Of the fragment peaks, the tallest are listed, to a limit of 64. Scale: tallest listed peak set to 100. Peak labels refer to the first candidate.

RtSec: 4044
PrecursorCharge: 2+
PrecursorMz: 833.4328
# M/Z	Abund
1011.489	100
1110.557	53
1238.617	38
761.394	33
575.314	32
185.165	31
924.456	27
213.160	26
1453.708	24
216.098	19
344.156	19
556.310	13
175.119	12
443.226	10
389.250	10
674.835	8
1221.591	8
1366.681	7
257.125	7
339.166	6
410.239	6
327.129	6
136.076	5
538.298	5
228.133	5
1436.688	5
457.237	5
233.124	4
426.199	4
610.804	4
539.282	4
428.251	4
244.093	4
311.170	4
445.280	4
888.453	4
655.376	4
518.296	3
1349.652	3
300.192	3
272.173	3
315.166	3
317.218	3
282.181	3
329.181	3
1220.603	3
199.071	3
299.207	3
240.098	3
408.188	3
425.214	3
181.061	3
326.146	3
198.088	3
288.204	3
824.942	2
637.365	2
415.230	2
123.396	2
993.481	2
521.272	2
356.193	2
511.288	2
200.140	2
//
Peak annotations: y1 at 175.119; y2 at 288.204; y3 at 389.250; y4 at 518.296; y5 at 575.314; y6 at 761.394; y7 at 924.456; y8 at 1011.489; y9 at 1110.557; y10 at 1238.617; y11 at 1366.681; y12 at 1453.708; b2 at 213.160; b3 at 300.192; b4 at 428.251; b5 at 556.310; b6 at 655.376; y8-H2O at 993.481; y10-H2O at 1220.603; y10-NH3 at 1221.591; y10-H2O++ at 610.804; y11-NH3 at 1349.652; y11-H2O++ at 674.835; y12-NH3 at 1436.688; b3-H2O at 282.181; b4-H2O at 410.239; b5-H2O at 538.298; b5-NH3 at 539.282; b6-H2O at 637.365; b8-NH3 at 888.453; a2 at 185.165; int. SQ-H2O at 198.088; int. QV-CO at 200.140; int. SQ at 216.098; int. QV at 228.133; int. QQ at 257.125; int. LSQ-H2O at 311.170; int. QVS at 315.166; int. SQQ-H2O at 326.146; int. LSQ at 329.181; int. SQQ at 344.156; int. QQV at 356.193; int. SQQV at 443.226; int. LSQQ at 457.237; imm(Y) at 136.076
Leading candidate: VLSQQVSYWGETLR
How sure: 0.99
Modifications: none; Formula: C75H116N20O23; Theoretical neutral mass: 1664.8522 Da; Mass error: -0.7 ppm; Matched intensity: 90%; Cleavages seen: 12 of 13; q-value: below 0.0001; Precursor neutral mass: 1664.851 Da

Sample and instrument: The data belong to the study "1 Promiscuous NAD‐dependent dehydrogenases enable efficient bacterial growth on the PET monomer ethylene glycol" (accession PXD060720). The biological source of the sample is Paracoccus denitrificans SD1. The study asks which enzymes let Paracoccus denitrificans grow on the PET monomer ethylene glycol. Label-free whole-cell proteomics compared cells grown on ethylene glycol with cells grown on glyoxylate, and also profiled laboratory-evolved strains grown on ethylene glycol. Experimental condition: material: cells. Proteolysis: trypsin. Precursors were fragmented using HCD; instrument: Orbitrap Exploris 480.